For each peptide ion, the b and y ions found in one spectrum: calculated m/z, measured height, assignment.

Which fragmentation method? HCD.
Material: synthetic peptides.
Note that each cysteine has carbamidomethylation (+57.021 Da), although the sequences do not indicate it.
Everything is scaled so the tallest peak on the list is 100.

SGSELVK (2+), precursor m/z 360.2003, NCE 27
BEGIN PEAKS
632.361 / 100 y6
575.340 / 93 y5
147.113 / 70 y1
145.061 / 56 b2
246.181 / 35 y2
488.308 / 27 y4
359.265 / 25 y3
232.093 / 8 b3
361.135 / 7 b4
474.219 / 3 b5
288.174 / 2 y5²⁺
END PEAKS

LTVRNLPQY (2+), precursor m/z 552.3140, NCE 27
BEGIN PEAKS
697.436 / 100 b6
407.193 / 37 y3
922.547 / 25 b8
397.748 / 17 b7²⁺
182.081 / 15 y1
584.352 / 11 b5
889.489 / 10 y7
349.221 / 10 b6²⁺
461.777 / 9 b8²⁺
215.139 / 7 b2
990.537 / 5 y8
790.421 / 4 y6
310.140 / 3 y2
470.309 / 3 b4
794.488 / 2 b7
520.277 / 1 y4
292.679 / 1 b5²⁺
445.248 / 1 y7²⁺
END PEAKS

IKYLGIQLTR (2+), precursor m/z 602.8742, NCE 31
BEGIN PEAKS
963.562 / 100 y8
687.415 / 54 y6
800.499 / 44 y7
242.186 / 23 b2
546.332 / 23 y9²⁺
405.250 / 20 b3
517.309 / 8 y4
630.393 / 7 y5
175.119 / 6 y1
518.334 / 4 b4
389.251 / 2 y3
276.167 / 2 y2
1091.657 / 2 y9
575.355 / 2 b5
816.498 / 1 b7
END PEAKS

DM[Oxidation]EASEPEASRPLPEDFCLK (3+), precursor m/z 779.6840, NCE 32
BEGIN PEAKS
263.070 / 100 b2
829.914 / 93 y14²⁺
392.112 / 64 b3
973.470 / 40 y17²⁺
937.951 / 39 y16²⁺
567.296 / 36 y4
147.113 / 31 y1
1037.991 / 27 y18²⁺
260.197 / 26 y2
463.149 / 26 b4
908.418 / 24 y7
420.228 / 20 y3
894.435 / 15 y15²⁺
716.866 / 8 y12²⁺
682.323 / 8 y5
1118.555 / 7 y9
END PEAKS

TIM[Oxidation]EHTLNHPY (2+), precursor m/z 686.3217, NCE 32
BEGIN PEAKS
279.134 / 100 y2
1093.510 / 23 b9
579.256 / 17 y9²⁺
547.258 / 16 b9²⁺
956.451 / 13 b8
744.367 / 10 y6
215.139 / 10 b2
881.426 / 10 y7
362.174 / 7 b3
628.276 / 6 b5
1010.469 / 6 y8
1157.504 / 6 y9
416.193 / 5 y3
729.324 / 5 b6
441.217 / 4 y7²⁺
643.320 / 4 y5
842.408 / 4 b7
530.236 / 4 y4
595.785 / 4 b10²⁺
635.798 / 2 y10²⁺
182.081 / 2 y1
END PEAKS

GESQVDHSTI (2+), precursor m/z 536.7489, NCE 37
BEGIN PEAKS
187.071 / 100 b2
671.336 / 37 y6
457.241 / 33 y4
572.267 / 31 y5
132.102 / 31 y1
886.427 / 29 y8
233.150 / 13 y2
274.103 / 9 b3
840.348 / 6 b8
799.394 / 6 y7
753.316 / 6 b7
941.396 / 4 b9
402.162 / 3 b4
501.230 / 2 b5
616.257 / 2 b6
320.182 / 2 y3
400.201 / 1 y7²⁺
END PEAKS